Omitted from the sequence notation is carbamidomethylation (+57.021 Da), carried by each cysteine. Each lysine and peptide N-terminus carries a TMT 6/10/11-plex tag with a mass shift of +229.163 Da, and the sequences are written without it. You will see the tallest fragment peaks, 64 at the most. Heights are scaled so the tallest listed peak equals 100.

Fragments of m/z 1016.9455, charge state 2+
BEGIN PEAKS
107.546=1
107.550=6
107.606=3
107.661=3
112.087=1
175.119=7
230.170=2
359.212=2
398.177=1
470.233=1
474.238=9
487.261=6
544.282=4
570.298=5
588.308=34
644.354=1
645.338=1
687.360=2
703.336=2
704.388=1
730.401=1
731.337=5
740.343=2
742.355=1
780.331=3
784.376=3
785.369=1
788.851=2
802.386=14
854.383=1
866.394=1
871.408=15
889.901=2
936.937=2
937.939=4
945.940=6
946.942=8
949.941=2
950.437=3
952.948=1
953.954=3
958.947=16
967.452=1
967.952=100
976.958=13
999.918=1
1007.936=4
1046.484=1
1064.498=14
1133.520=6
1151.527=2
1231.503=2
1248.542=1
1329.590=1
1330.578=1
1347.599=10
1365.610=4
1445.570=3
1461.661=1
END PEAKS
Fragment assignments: 967.952 -> parent-H3PO4++ | 588.308 -> y5 | 871.408 -> b6-H3PO4 | 1064.498 -> y9 | 802.386 -> b5 | 1347.599 -> b10-H3PO4 | 474.238 -> b2 | 175.119 -> y1 | 1133.520 -> y10-H3PO4 | 487.261 -> y4 | 731.337 -> y13-H3PO4++ | 570.298 -> y5-H2O | 1007.936 -> parent-H2O++ | 784.376 -> b5-H2O | 1445.570 -> b10 | 780.331 -> y13++ | 1231.503 -> y10 | 788.851 -> y14-H3PO4++ | 703.336 -> y6 | 687.360 -> b4 | 359.212 -> b1 | 230.170 -> tag ion | 866.394 -> y7 | 470.233 -> y4-NH3 | 112.087 -> imm. R-NH3 | 1046.484 -> y9-H2O | 1461.661 -> y13-H3PO4 | 967.452 -> y8 | 1248.542 -> y11-H3PO4
Hits:
1) EDGRDS[Phospho]PTYDTPSQR [almost certain]
PTMs: phosphorylation on S6
Molecular formula: C77[13C]4H127N23[15N]O35P
Calculated mass: 2031.8738 Da
Mass error: +1.3 ppm
Backbone bonds with an ion: 11 of 14
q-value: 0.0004
Taxon: Danio rerio

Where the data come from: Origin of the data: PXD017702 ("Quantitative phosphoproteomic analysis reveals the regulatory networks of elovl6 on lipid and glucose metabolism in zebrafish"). Origin (species): Danio rerio. Recorded for this sample: material: liver; extract: IMAC phosphopeptide enrichment; tmt mix: wild type and elovl6 knockout livers. Digested with trypsin. Instrument used: Q Exactive Plus. Fragmentation used: HCD.